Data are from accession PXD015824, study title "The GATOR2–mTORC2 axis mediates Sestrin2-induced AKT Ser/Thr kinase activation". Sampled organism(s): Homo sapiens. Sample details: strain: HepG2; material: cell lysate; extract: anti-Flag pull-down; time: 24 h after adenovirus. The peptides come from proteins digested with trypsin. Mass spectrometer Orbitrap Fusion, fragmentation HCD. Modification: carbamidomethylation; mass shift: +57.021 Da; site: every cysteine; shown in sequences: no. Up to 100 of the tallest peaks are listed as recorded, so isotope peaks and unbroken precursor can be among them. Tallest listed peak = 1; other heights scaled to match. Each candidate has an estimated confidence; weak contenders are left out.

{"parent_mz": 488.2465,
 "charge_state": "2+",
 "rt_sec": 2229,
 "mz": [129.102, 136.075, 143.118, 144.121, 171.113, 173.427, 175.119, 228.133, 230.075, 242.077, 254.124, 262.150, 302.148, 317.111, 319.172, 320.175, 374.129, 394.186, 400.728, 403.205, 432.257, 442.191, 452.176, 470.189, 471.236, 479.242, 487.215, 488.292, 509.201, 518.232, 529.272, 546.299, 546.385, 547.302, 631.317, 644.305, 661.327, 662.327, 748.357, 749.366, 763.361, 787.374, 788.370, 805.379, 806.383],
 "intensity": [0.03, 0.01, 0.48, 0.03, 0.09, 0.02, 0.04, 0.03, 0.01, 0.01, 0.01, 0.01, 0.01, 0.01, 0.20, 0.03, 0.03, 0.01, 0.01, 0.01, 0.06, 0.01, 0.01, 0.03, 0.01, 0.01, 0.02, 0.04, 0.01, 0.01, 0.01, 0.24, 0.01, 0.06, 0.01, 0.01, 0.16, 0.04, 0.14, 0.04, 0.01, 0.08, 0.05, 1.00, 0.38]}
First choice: LGGNHANHR
Certainty: likely, 80%
Fragment assignments:
mz,ion
175.119,y1
748.357,y6
805.379,y7
171.113,b2
228.133,b3
479.242,b5
143.118,a2
144.121,a2 isotope
749.366,y6 isotope
806.383,y7 isotope